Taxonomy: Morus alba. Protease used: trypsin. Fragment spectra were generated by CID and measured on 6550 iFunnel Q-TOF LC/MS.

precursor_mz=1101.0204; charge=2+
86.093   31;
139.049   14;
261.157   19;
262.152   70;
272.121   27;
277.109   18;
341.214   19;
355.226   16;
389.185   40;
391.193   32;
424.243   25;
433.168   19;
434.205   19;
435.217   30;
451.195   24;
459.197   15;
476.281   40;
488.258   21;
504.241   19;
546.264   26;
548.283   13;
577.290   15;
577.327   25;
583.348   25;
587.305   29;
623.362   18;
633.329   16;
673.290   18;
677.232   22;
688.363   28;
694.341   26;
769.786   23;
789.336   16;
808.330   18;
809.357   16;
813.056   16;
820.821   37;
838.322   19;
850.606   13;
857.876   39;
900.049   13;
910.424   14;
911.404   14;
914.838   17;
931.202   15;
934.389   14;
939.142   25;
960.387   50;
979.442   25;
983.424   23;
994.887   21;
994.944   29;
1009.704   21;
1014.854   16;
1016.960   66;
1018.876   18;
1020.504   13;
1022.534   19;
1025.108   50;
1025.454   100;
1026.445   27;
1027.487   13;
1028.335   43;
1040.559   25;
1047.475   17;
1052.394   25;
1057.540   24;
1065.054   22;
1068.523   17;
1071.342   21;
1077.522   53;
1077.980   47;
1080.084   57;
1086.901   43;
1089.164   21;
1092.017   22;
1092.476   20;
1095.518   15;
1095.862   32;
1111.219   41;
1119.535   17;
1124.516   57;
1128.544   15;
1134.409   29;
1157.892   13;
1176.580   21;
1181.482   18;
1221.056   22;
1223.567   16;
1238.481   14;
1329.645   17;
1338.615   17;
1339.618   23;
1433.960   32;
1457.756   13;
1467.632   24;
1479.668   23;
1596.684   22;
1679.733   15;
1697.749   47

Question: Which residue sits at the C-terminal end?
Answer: R, that is, arginine.

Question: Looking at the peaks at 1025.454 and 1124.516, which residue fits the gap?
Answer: The residue matching the gap of 99.062 is valine (V), residue mass 99.068.

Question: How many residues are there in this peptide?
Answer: Number of residues: 20.

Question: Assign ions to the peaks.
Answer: 262.152 y2; 434.205 y4; 694.341 y6; 910.424 y8; 1025.454 y9; 1124.516 y10; 1223.567 y11; 1338.615 y12; 1467.632 y13; 1596.684 y14; 1697.749 y15; 341.214 b4; 1077.522 b10; 1176.580 b11; 1679.733 y15-18; 1092.017 parent-18^2+; 1339.618 y12 isotope

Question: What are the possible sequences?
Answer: GILGYTEEDVVS[+27.9949]TDFIGDSR
Posterior probability: 90%

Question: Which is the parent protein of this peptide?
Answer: glyceraldehyde-3-phosphate dehydrogenase (phosphorylating) (g3pdh, A0A1S6PVK8), residues 102 to 121.